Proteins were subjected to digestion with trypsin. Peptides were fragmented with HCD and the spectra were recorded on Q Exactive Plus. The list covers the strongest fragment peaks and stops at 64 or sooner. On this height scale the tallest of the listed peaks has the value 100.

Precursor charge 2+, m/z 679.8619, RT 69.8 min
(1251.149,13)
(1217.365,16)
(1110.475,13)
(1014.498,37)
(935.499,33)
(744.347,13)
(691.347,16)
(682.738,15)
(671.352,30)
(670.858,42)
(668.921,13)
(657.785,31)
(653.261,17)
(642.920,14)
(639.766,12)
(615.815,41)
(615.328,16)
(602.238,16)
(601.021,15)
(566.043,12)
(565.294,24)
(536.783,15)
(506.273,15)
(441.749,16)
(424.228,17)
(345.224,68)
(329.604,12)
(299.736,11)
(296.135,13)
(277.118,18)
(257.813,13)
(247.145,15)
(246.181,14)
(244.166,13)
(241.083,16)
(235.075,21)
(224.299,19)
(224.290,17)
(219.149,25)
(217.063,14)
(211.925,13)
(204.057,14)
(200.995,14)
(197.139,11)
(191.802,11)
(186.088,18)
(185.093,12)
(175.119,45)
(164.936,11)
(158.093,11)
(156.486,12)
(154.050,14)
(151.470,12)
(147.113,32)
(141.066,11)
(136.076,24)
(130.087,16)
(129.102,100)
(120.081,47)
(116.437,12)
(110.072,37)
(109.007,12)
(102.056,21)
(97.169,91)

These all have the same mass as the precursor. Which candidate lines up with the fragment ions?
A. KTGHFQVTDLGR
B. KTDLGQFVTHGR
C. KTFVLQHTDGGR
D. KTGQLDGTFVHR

KTGHFQVTDLGR, candidate A. Ion matches (b and y): 8 for A, 3 for B, 3 for C and 4 for D.

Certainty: very high, 99%
Assigned peaks: y3 = 345.224, Imm-F = 120.081, y1 = 175.119, parent-18^2 = 670.858, y11^2 = 615.815, b9 = 1014.498, Imm-H = 110.072, y8 = 935.499, parent-17^2 = 671.352, y10^2 = 565.294, b4 = 424.228, y9^2 = 536.783, TGH internal = 296.135, y1-17 = 158.093